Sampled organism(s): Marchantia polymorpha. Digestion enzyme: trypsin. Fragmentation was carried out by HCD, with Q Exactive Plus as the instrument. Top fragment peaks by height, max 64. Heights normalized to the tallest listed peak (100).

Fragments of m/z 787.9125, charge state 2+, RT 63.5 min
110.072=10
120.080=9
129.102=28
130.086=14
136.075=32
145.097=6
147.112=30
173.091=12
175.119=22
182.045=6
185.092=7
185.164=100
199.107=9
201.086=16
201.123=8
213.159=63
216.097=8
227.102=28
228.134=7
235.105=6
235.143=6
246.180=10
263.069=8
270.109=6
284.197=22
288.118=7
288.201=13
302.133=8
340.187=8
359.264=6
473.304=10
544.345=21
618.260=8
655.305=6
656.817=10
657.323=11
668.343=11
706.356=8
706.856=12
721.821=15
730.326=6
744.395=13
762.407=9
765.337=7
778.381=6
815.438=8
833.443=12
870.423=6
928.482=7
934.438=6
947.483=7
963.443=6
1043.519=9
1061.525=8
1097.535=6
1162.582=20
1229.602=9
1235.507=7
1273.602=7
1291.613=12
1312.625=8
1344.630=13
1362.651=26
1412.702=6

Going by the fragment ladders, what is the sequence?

Neutral mass 1573.810 Da (precursor m/z 787.9125, 2+).

y series | from C-terminus | start H2O + H+ (19.018):
y1 147.112: +128.094 = K
y2 246.180: +99.068 = V
y3 359.264: +113.084 = L/I
y4 473.304: +114.040 = N
y5 544.345: +71.041 = A
y ion 762.407: +218.062 = a gap, perhaps A + M(+15.99), or M + S
y ion 833.443: +71.036 = A
y ion 947.483: +114.040 = N
y ion 1061.525: +114.042 = N
y ion 1162.582: +101.057 = T
y ion 1291.613: +129.031 = E
y ion 1362.651: +71.038 = A
Remainder from the last y ion to MH+: 212.17 = a gap, perhaps L/I + V

Start at 1.007 (a proton) and follow the b series from the N-terminus:
b2 213.159: +212.152 = a gap, perhaps L/I + V
b3 284.197: +71.038 = A

Sequence with mass gaps: (212.152 Da)AETNNA(218.062 Da)ANLVK. I and L are not distinguished.

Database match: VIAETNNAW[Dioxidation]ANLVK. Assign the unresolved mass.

The gap of 212.152 is VI, calculated 212.152.
The gap of 218.062 is W[Dioxidation], calculated 218.069.
Its calculated mass is 1573.810 Da, and the precursor gives 1573.810.

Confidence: probable
Marked peaks: y1 147.112; y2 246.180; y3 359.264; y4 473.304; y5 544.345; y6 762.407; y7 833.443; y8 947.483; y9 1061.525; y10 1162.582; y11 1291.613; y12 1362.651; b2 213.159; b3 284.197; y1-H2O 129.102; y1-NH3 130.086; y11-H2O 1273.602; y12-H2O 1344.630; b12-NH3 1312.625; a2 185.164; int AE-CO 173.091; int AE 201.086; int TN 216.097; int NL 228.134; int AET 302.133